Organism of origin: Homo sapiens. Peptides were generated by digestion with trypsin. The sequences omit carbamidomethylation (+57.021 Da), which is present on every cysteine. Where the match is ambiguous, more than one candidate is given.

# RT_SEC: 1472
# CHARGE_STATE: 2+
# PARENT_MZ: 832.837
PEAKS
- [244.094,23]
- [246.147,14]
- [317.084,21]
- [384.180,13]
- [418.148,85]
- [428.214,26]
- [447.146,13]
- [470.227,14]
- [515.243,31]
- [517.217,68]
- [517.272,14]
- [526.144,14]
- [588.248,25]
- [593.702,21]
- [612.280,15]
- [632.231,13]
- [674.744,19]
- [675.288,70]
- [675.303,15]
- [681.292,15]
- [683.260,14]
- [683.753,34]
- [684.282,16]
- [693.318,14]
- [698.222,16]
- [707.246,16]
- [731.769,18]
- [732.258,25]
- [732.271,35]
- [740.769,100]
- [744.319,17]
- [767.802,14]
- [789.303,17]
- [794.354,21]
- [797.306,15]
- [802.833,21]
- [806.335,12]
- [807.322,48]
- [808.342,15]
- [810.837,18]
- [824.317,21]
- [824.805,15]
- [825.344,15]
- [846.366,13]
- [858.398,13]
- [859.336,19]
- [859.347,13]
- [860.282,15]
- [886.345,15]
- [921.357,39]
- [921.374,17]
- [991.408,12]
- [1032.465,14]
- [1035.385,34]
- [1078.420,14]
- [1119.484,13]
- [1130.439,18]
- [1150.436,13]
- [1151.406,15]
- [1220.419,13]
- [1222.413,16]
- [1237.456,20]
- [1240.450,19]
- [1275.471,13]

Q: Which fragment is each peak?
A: 418.148: y2 +Y(ph)R; 517.217: y3 +V; 588.248: y4 +A; 675.288: y5 +S; 806.335: y6 +M; 921.357: y7 +D; 1035.385: y8 +N; 1150.436: y9 +D; 1237.456: y10 +S; 683.260: y11++ +Q; 740.769: y12++ +D; 797.306: y13++ +L; 428.214: b4; 515.243: b5 +S; 744.319: b7 +DN; 859.347: b8 +D; 789.303: y6-NH3; 1220.419: y10-NH3; 674.744: y11-NH3++; 731.769: y12-H2O++; 732.258: y12-NH3++; 1130.439: b11-H2O; 824.317: precursor-NH3++; 244.094: internal DQ

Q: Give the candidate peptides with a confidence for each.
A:
1. ALDQSDNDMSAVY(ph)R, 0.99